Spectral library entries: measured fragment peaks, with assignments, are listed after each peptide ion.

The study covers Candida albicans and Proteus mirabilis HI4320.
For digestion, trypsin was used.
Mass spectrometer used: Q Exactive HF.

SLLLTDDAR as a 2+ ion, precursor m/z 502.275
120.081[202]
128.107[50]
129.102[320]
130.066[21]
130.086[144]
136.076[205]
138.066[26]
141.066[24]
141.103[26]
143.118[45]
147.113[135]
155.117[25]
157.097[43]
157.133[35]
158.080[22]
158.092[122] (y1-NH3+)
159.092[26]
166.100[28]
167.081[55]
171.077[25]
171.149[102]
173.129[999] (a2+)
175.119[355] (y1+)
183.149[49]
185.129[20]
185.165[79]
187.108[23]
190.592[19]
195.077[90]
199.144[66]
199.180[198] (int(LL-CO))
201.103[24]
201.124[451] (b2+)
212.103[25]
215.139[39] (int(LT))
216.756[49]
223.156[26]
227.175[60] (int(LL))
229.129[67] (y2-NH3+)
235.119[98]
240.135[29]
246.156[735] (y2+)
251.150[45]
261.071[24]
264.054[69]
267.110[23]
269.186[22]
271.176[38]
274.186[26]
276.166[41]
284.168[23]
286.149[33]
288.204[88]
303.177[51]
314.208[77] (b3+)
332.108[35] (int(TDD))
344.161[33]
357.248[56]
361.183[195] (y3+)
387.210[25]
387.272[33]
404.250[30]
415.208[59]
444.284[38]
450.246[23] (y8-NH3++)
451.250[34]
476.211[45] (y4+)
557.345[83]
560.227[38] (y5-NH3+)
577.257[301] (y5+)
593.267[54]
598.319[31]
599.323[35]
621.331[27]
654.360[28]
671.383[158]
690.341[308] (y6+)
725.375[25]
727.373[37]
735.373[27]
784.465[70]
785.429[25]
791.479[49]
803.428[194] (y7+)
848.476[24]
Confidence in the match: almost certain, 99%

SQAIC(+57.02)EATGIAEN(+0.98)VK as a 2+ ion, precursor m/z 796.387
120.081[35]
129.066[32]
129.102[116] (y1-H2O+)
130.086[86] (y1-NH3+)
133.043[83] (immonium C(cam))
136.061[28]
136.076[61]
147.113[158] (y1+)
152.057[31]
157.134[72] (int(AI-CO))
164.035[50]
173.092[50] (int(AT))
175.118[48]
181.060[169]
185.128[32] (int(AI))
197.128[71]
198.087[45] (b2-H2O+)
199.071[136] (b2-NH3+)
216.097[999] (b2+)
217.080[38]
246.181[141] (y2+)
252.098[43]
262.086[40] (int(C(+57.02)E-CO))
269.122[38] (b3-H2O+)
270.108[99] (b3-NH3+)
271.434[28]
274.121[38] (int(IC(+57.02)))
287.134[851] (b3+)
289.186[57]
290.081[110] (int(C(+57.02)E))
296.196[218]
315.202[38]
316.114[53] (int(AEN(+0.98)))
343.197[83] (y3-H2O+)
360.224[57]
361.117[138] (int(C(+57.02)EA))
361.205[57] (y3+)
372.223[58] (a4+)
381.285[51]
383.191[43] (b4-NH3+)
387.185[32]
400.219[33] (b4+)
409.278[179]
454.230[53]
472.240[37] (y4-H2O+)
474.202[30] (int(AIC(+57.02)E))
490.255[60] (y4+)
502.267[30]
508.349[109]
519.188[32]
526.284[27]
560.304[86]
561.287[168] (y5+)
579.388[38]
604.280[37]
614.268[33]
632.271[52]
633.257[34]
703.308[39]
730.408[45]
731.397[136] (y7+)
831.450[45]
832.444[99] (y8+)
902.486[31]
903.483[114] (y9+)
1032.517[62] (y10+)
1033.536[33]
1117.747[31]
1192.550[114] (y11+)
1305.627[47] (y12+)
1376.646[45]
Confidence in the match: highly likely, 95%